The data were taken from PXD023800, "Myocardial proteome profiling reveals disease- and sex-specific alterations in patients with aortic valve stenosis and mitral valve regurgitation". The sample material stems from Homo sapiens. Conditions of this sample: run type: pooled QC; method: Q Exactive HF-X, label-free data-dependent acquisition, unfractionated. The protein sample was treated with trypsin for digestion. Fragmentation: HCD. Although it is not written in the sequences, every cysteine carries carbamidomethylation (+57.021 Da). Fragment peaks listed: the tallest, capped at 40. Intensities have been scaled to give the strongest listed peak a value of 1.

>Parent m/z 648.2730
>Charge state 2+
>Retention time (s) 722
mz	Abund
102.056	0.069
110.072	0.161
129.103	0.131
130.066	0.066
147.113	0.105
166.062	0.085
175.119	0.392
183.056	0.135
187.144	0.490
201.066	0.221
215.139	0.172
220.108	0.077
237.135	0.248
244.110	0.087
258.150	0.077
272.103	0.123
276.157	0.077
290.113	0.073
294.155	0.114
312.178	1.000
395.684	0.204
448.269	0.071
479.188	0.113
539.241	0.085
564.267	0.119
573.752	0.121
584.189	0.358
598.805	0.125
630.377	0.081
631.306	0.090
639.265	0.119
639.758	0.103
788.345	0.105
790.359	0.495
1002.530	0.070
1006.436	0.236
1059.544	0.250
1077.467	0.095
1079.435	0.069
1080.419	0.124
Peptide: W[+31.9898]ASEPEHDHR - fairly high
Bond coverage: 6 of 9
Species: Homo sapiens
Neutral mass: 1294.531 Da
Ions assigned: 312.178 -> y2 | 790.359 -> y6 | 175.119 -> y1 | 1006.436 -> y8 | 395.684 -> y6²⁺ | 110.072 -> imm H | 272.103 -> b2-H2O | 639.265 -> precursor-H2O²⁺ | 564.267 -> y4 | 479.188 -> int. PEHD | 639.758 -> precursor-NH3²⁺ | 1077.467 -> y9 | 539.241 -> y9²⁺ | 290.113 -> b2 | 102.056 -> imm E